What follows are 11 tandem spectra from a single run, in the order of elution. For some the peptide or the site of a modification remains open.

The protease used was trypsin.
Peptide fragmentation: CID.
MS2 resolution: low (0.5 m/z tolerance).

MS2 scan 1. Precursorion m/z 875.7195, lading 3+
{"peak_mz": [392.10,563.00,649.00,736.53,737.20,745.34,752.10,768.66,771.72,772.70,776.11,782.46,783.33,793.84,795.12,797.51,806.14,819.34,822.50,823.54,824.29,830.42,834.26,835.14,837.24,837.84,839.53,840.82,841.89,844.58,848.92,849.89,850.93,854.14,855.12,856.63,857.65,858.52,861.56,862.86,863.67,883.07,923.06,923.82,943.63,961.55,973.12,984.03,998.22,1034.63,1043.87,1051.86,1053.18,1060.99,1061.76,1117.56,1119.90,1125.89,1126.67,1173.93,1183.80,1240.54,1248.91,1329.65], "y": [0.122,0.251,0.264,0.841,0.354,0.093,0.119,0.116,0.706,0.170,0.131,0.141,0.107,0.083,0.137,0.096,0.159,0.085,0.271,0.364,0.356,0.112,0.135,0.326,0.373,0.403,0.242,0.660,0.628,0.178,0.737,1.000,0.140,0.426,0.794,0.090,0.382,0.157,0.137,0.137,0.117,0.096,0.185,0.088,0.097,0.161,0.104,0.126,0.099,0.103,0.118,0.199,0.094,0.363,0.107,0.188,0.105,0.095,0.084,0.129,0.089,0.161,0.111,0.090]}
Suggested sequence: DYLLC(+57.02)DYNRDGDSYRSPWSN(+0.98)K (confidence 0.30); or DYLLC(+57.02)DYNR(+0.98)DGDSYRSPWSNK (confidence 0.15); or DYLLC(+57.02)DYN(+0.98)RDGDSYRSPWSNK (confidence 0.05)
Peak assignments, assuming the first: y17++ (1060.99), y18++ (1117.56), y10 (1240.54), b3 (392.10)

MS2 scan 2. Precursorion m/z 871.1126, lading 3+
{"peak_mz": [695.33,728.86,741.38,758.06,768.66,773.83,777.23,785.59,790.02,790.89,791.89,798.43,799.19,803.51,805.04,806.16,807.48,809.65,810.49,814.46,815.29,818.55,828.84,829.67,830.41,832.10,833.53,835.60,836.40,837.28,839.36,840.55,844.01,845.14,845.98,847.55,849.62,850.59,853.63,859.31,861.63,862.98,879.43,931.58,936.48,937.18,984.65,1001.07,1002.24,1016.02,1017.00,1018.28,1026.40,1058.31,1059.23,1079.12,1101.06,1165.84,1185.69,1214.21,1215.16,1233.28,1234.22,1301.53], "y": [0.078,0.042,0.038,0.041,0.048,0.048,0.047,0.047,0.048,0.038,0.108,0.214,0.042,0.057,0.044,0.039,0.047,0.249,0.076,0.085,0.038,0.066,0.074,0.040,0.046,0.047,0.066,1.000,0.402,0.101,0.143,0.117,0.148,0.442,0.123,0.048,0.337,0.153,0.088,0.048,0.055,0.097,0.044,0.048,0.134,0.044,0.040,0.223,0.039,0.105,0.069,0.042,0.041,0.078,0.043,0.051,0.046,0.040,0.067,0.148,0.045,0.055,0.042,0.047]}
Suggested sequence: none found

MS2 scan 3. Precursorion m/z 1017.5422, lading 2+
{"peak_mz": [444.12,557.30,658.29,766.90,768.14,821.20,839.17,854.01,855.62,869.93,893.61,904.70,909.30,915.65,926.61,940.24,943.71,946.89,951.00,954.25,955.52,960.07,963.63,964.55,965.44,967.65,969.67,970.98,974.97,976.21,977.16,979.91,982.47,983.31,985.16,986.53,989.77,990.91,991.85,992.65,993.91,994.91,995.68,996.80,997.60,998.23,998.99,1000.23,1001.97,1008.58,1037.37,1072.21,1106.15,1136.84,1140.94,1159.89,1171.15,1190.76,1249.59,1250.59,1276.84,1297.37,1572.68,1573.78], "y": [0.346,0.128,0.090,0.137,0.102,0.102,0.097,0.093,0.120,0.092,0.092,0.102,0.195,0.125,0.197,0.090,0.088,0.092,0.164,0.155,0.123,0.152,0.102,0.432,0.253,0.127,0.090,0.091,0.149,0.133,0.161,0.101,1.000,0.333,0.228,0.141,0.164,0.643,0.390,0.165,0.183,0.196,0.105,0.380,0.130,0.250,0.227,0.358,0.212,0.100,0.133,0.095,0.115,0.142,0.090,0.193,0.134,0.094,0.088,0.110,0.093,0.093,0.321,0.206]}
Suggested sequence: (+57.02)-LALETTVLVESYTLPDGR (confidence 0.35)
Peak assignments: y4 (444.12), y9 (1037.37), y5 (557.30), y7 (821.20), precursor-H2O++ (1008.58), y6 (658.29), y11 (1249.59)

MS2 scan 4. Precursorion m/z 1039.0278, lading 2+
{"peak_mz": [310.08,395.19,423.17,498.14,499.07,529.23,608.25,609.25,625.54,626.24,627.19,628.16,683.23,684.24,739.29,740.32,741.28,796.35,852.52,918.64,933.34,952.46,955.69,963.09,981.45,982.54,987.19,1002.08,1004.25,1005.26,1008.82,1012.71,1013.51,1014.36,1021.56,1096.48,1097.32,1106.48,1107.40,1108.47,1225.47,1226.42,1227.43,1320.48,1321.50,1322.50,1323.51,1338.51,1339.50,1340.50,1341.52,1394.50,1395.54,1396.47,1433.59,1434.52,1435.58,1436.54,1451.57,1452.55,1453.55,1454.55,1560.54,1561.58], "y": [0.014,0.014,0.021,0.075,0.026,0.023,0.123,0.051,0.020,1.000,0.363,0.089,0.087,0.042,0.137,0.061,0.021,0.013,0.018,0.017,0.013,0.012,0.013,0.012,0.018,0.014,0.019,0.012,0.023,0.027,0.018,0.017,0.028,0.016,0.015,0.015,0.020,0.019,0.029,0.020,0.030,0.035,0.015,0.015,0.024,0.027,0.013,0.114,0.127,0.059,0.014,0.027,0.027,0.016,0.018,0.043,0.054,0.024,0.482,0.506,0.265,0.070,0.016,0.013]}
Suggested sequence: (+57.02)-ALYLSDNDFEILPPDIGK (confidence 0.40)
Peak assignments: y6 (626.24), b12 isotope (1452.55), b12 (1451.57), y6 isotope (627.19), y7 (739.29), y12-H2O (1339.50), y6-H2O (608.25), b11 (1338.51), y7 isotope (740.32), b12-NH3 (1434.52), b10 (1225.47), b11-NH3 (1321.50), y5 (529.23)

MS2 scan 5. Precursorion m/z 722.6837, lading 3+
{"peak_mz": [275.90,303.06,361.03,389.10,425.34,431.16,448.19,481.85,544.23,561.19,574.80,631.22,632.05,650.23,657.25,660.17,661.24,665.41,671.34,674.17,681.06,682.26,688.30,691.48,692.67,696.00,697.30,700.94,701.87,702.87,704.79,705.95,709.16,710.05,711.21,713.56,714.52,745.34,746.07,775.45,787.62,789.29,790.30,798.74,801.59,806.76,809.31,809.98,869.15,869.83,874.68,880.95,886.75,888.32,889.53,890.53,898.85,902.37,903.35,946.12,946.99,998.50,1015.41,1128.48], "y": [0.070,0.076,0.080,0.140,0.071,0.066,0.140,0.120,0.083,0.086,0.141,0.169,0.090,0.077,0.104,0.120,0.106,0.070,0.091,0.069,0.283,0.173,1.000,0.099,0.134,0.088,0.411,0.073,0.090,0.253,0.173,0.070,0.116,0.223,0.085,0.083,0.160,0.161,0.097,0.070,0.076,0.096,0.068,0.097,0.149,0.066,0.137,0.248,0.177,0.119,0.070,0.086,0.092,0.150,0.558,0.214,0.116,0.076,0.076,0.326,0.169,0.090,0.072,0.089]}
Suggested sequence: C(+57.02)DLC(+57.02)QEVLADIGFVKN(+0.98)AGR (confidence 0.95)
Error: +2.2 ppm
Peak assignments: b12++ (688.30), y16++ (889.53), y17++ (946.12), y13++ (681.06), y12++ or y17+++ (631.22), y14++ (745.34), b7-NH3 (888.32), y11++ (574.80), b3 (389.10), y15++ (809.31), b5-NH3 (660.17), y9++ (481.85), b6-NH3 (789.29), a3 (361.03), b11-H2O++ (650.23), y3 (303.06), y8++ (425.34), y7-NH3 (775.45), b2 (275.90)

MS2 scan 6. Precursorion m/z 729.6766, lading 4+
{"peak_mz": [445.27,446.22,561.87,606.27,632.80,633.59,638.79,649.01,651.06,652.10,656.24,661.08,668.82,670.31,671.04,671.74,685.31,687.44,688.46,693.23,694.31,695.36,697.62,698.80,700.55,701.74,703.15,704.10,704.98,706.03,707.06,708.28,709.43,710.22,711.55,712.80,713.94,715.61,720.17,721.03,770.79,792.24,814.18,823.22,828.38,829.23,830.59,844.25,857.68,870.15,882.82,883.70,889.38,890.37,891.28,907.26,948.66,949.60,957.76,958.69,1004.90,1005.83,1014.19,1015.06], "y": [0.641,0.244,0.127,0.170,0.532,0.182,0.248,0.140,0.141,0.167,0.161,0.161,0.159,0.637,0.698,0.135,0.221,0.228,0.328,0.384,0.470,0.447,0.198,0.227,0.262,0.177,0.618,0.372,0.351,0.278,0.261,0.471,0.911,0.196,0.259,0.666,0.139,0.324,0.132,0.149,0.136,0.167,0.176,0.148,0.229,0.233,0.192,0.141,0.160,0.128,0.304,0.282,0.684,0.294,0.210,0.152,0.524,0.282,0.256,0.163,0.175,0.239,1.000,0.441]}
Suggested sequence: no peptide assigned

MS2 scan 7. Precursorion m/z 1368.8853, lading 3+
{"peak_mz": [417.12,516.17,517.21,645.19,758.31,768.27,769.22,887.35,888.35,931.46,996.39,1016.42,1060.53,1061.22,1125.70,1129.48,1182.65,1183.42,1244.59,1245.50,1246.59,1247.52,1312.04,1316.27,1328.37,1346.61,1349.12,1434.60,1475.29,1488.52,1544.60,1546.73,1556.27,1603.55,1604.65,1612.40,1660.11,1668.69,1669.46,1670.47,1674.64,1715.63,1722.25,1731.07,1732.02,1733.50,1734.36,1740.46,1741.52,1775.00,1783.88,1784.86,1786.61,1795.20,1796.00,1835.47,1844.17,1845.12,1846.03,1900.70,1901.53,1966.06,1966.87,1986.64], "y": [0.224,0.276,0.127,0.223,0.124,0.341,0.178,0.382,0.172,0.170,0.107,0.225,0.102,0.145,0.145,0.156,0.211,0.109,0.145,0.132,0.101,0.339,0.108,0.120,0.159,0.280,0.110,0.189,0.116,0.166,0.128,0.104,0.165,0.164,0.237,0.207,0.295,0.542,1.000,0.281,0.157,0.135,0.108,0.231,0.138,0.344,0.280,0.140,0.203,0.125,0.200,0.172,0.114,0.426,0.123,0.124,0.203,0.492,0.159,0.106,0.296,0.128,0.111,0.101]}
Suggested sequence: YQFVTEPEDEEDEEDEEEEEDDEDLEELEVLER isolated at M+1 (confidence 0.35)
Peak assignments: y27++ (1668.69), y7 (887.35), y28++ (1733.50), b6 (768.27), y4 (516.17), y8 (1016.42), y3 (417.12), y5 (645.19), y19++ (1182.65), b30++ (1844.17), y29++ (1783.88), b6 isotope (769.22), y7 isotope (888.35), y15++ (931.46), y12 (1488.52), y13 (1603.55), y9 (1129.48), y10 (1244.59), b14 (1740.46), y14-NH3 (1715.63), y10 isotope (1245.50), b25++ (1544.60), y4 isotope (517.21), y6 (758.31), y16++ (996.39), b31++ (1900.70), y17++ (1060.53)

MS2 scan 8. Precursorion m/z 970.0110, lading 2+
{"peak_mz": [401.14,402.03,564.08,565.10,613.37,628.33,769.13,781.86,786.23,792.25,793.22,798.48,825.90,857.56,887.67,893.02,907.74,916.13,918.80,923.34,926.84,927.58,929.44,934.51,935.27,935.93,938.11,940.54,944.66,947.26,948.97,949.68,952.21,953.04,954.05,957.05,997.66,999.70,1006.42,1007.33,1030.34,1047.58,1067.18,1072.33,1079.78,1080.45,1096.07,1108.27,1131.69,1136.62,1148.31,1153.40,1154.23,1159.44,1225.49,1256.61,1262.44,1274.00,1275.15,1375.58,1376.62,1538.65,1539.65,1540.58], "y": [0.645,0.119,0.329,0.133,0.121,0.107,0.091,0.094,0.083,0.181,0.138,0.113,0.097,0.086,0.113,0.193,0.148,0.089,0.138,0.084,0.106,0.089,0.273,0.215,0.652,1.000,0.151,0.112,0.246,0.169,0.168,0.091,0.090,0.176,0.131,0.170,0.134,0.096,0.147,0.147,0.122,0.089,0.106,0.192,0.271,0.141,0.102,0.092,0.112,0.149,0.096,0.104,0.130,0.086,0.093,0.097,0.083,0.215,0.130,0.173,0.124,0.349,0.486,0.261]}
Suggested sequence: (+57.02)-STLINSLFLTDLYPER (confidence 0.35)
Peak assignments: y3 (401.14), b13 (1538.65), y4 (564.08), y6 (792.25), b12 (1375.58), y8 (1006.42), y4 isotope (565.10), b12 isotope (1376.62), y3 isotope (402.03), y9 (1153.40), b7 (786.23), b11 (1262.44)

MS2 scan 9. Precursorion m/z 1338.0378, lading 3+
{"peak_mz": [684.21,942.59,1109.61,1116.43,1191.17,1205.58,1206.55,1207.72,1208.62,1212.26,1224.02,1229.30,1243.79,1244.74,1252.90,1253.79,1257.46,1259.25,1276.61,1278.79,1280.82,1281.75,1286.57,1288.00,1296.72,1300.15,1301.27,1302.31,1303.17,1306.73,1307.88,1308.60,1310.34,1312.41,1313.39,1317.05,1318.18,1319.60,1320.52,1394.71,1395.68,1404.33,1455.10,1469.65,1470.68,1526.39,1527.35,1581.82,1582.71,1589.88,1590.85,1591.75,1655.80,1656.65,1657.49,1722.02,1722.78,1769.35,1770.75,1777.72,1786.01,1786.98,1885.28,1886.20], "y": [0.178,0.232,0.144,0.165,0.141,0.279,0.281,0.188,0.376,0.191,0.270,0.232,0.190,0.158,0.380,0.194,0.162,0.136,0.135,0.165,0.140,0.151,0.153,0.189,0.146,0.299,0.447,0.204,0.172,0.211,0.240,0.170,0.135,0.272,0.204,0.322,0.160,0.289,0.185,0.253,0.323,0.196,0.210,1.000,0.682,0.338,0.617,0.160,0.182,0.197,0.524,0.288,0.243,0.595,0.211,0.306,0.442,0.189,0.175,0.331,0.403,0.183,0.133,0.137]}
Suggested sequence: QLTVQMMQNPQILAALQERLDGLVDTPTGYIESLPK isolated at M+1 (confidence 0.55); or QLTVQMMQNPQILAALQ(+0.98)ERLDGLVDTPTGYIESLPK (confidence 0.30)
Peak assignments, assuming the first: y27++ (1469.65), y22++ (1208.62), y28++ (1526.39), y24++ (1300.15), y11 (1205.58), y33+++ (1224.02), b12-H2O or b25-H2O++ (1394.71), y30++ (1655.80), y15 (1589.88), y23++ (1243.79), y20++ (1116.43), y34+++ (1257.46), b23++ (1296.72), y34++ (1885.28)

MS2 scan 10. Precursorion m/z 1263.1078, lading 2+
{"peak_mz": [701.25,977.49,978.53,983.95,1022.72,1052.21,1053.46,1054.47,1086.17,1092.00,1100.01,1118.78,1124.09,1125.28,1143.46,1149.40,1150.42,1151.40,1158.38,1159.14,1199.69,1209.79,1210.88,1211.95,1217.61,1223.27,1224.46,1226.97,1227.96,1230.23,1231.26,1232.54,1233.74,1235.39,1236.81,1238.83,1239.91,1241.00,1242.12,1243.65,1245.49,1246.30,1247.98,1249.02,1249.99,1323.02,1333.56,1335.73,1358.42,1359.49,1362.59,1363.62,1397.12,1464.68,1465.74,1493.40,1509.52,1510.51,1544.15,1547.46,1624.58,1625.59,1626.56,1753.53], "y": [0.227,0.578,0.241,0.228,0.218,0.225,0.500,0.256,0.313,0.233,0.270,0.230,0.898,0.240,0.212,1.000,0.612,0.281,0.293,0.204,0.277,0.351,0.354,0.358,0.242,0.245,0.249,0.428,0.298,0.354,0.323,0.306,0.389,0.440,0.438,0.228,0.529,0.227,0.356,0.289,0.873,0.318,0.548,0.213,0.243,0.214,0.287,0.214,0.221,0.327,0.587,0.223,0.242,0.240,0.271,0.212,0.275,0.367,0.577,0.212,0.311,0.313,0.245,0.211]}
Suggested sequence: APNDFNLQDFNVGDYIQAVLDR isolated at M+1 (confidence 0.60); or APNDFNLQDFN(+0.98)VGDYIQAVLDR (confidence 0.10)
Peak assignments, assuming the first: y10 (1149.40), y10 isotope (1150.42), y12 (1362.59), y8 (977.49), y21++ (1226.97), y14 isotope (1625.59), y14 (1624.58), y13 (1509.52), y8 isotope (978.53), y6 (701.25), y12 isotope (1363.62), b12-NH3 (1358.42), b14 (1547.46)

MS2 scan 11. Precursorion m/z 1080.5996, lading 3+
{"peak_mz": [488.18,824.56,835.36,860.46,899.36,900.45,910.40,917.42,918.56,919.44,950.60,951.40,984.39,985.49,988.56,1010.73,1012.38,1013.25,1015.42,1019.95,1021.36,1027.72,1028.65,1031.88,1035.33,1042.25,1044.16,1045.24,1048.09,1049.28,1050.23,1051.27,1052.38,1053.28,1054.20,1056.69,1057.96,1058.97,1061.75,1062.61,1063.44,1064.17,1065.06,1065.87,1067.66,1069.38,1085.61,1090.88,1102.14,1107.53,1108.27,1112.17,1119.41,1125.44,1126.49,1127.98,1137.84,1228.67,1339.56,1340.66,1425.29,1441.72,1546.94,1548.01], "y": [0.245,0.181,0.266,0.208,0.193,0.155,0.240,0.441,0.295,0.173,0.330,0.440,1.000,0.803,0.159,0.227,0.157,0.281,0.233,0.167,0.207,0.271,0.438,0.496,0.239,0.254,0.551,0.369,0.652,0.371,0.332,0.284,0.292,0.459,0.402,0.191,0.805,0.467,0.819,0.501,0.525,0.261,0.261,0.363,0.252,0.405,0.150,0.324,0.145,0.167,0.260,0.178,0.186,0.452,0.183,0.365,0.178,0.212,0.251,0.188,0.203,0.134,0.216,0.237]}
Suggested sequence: SENVQDLLLLDVTPLSLGIETAGGVMTVLIK isolated at M+1 (confidence 0.70)
Peak assignments: y21++ (1057.96), b10 (1125.44), y9 (917.42), y19++ (950.60), y9 isotope (918.56), b12 (1339.56), b30++ (1546.94), y8 (860.46), b8 (899.36), b12 isotope (1340.66), b10 isotope (1126.49), b10-H2O (1107.53), y10 (988.56), b9 (1012.38)